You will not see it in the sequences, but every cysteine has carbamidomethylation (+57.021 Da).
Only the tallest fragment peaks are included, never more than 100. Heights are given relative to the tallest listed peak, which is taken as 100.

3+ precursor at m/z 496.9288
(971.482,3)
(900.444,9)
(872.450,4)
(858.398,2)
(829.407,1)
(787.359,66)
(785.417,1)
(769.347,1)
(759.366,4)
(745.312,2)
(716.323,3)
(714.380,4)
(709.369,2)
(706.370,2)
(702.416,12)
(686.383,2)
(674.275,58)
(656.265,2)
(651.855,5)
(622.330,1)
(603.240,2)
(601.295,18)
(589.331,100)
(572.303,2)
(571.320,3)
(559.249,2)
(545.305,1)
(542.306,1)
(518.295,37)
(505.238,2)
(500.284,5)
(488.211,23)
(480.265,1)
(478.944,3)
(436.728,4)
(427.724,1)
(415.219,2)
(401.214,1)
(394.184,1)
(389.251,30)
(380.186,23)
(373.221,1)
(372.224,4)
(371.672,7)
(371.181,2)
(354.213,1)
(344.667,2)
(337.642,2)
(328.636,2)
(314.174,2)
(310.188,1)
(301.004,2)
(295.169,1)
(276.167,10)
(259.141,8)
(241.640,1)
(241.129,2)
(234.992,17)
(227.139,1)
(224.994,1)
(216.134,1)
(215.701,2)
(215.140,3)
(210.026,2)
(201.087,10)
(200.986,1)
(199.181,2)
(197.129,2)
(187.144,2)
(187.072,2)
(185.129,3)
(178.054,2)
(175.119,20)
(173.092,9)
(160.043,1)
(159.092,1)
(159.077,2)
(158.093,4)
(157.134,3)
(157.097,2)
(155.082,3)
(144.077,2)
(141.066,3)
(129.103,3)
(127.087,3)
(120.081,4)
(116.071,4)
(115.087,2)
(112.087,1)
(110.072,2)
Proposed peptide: ADTRDDLIAELTR
Confidence in the match: high, 99%
PTMs: none | Intensity explained: 75% | Source protein: 4-alpha-glucanotransferase (malQ, A0A0S4KXX2) | Position in protein: 49-61 | Neutral mass: 1487.765 Da
Identified fragments:
| m/z | ion |
|---|---|
| 112.087 | R-NH3 immonium |
| 157.134 | internal-IA-CO |
| 158.093 | y_1-NH3 |
| 159.077 | a_2 |
| 173.092 | internal-AE-CO |
| 175.119 | y_1 |
| 185.129 | internal-IA |
| 187.072 | b_2 |
| 187.144 | internal-LT-CO |
| 197.129 | internal-LT-H2O |
| 201.087 | internal-AE |
| 215.140 | internal-LT |
| 259.141 | y_2-NH3 |
| 276.167 | y_2 |
| 295.169 | y_5²⁺ |
| 314.174 | internal-IAE |
| 328.636 | b_6-H2O²⁺ |
| 337.642 | b_6²⁺ |
| 372.224 | y_3-NH3 |
| 389.251 | y_3 |
| 394.184 | b_7²⁺ |
| 415.219 | internal-AELT |
| 488.211 | internal-DTRD |
| 500.284 | y_4-H2O |
| 518.295 | y_4 |
| 559.249 | b_5 |
| 571.320 | y_5-H2O |
| 572.303 | y_5-NH3 |
| 589.331 | y_5 |
| 651.855 | y_11²⁺ |
| 656.265 | b_6-H2O |
| 674.275 | b_6 |
| 702.416 | y_6 |
| 709.369 | y_12²⁺ |
| 759.366 | a_7 |
| 769.347 | b_7-H2O |
| 787.359 | b_7 |
| 872.450 | a_8 |
| 900.444 | b_8 |
| 971.482 | b_9 |

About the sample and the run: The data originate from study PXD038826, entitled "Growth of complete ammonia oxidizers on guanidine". This sample is of Candidatus Nitrospira inopinata origin. Enzyme used for proteolysis: trypsin. Tandem mass spectra were obtained on Q Exactive HF by means of HCD fragmentation.